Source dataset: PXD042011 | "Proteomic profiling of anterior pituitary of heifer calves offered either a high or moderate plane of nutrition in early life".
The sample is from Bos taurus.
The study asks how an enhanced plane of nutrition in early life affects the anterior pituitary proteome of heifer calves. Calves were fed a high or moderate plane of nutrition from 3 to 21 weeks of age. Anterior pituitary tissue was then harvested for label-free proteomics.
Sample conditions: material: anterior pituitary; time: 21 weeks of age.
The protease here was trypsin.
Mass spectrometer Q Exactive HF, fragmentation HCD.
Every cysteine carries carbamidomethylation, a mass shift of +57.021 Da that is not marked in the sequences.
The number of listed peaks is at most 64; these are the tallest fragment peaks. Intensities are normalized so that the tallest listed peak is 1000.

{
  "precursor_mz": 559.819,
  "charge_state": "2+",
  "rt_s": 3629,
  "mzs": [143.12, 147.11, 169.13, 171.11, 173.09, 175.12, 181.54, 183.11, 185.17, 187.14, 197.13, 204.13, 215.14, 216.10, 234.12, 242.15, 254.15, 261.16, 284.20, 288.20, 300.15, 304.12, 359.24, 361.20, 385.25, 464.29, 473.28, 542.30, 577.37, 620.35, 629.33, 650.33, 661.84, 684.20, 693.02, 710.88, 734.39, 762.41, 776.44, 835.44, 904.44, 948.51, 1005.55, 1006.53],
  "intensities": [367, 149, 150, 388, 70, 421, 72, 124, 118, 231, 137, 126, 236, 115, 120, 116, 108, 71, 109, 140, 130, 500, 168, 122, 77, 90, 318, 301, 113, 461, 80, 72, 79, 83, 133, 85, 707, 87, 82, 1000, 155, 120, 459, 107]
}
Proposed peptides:
1. LGLTNFNAIR (very strong, 99%)
Molecular formula: C50H83N15O14 | Bond coverage: 9 of 9 | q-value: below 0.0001 | Protein match: Collagen alpha-3(VI) chain (COL6A3, E1BB91) | Protein positions: 455-464 | Protein's organism: Bos taurus | Observed mass: 1117.623 Da | Order taken from the database: none
Assigned peaks:
  175.12 y1
  288.20 y2
  359.24 y3
  473.28 y4
  620.35 y5
  734.39 y6
  835.44 y7
  1005.55 y9
  171.11 b2
  284.20 b3
  385.25 b4
  629.33 b6-NH3
  143.12 a2
  187.14 internal LT-CO
  197.13 internal LT-H2O
  215.14 internal LT
  216.10 internal TN